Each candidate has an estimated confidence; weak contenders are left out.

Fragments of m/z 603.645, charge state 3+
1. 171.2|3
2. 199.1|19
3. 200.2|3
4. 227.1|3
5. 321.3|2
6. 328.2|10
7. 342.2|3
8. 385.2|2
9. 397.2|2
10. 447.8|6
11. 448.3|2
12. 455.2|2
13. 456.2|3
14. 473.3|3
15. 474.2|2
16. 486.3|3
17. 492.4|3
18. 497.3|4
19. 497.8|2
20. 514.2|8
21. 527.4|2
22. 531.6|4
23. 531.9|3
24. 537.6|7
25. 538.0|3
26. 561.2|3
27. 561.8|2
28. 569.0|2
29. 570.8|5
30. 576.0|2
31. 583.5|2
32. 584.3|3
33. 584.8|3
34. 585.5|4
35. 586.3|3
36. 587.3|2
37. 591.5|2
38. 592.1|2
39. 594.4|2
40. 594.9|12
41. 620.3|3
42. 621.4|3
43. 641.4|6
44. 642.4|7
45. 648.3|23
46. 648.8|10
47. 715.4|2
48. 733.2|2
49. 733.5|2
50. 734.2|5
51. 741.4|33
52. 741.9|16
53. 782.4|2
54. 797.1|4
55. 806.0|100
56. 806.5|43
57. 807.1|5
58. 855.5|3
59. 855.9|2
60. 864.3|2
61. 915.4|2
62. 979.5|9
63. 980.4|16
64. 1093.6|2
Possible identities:
1. VVEWSSQVTEHAPALR - 99%
Modifications: none; Theoretical neutral mass: 1807.9217 Da; Share of listed intensity explained: 49%; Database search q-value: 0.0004; Protein: Uncharacterized protein (AB1Y20_012749, A0AB34IIR4); Location: 272-287; Observed mass: 1807.913 Da
Fragment assignments:
| m/z | ion |
|---|---|
| 456.2 | y4 |
| 527.4 | y5 +A |
| 447.8 | y8 2+ +TEH |
| 497.3 | y9 2+ +V |
| 648.3 | y12 2+ +SSQ |
| 741.4 | y13 2+ +W |
| 806.0 | y14 2+ +E |
| 855.5 | y15 2+ +V |
| 199.1 | b2 +VV |
| 328.2 | b3 +E |
| 514.2 | b4 +W |
| 915.4 | b8 |
| 342.2 | y3-NH3 |
| 171.2 | a2 |

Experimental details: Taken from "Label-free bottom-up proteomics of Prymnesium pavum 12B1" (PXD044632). Material from Prymnesium parvum was analysed. Conditions of this sample: strain: 12B1; material: lyophilized cell pellet; extract: tryptic peptides (urea/SDS lysate). Peptides were generated by digestion with trypsin. Mass spectrometer Orbitrap Fusion, fragmentation CID. MS2 resolution: low (0.5 m/z tolerance).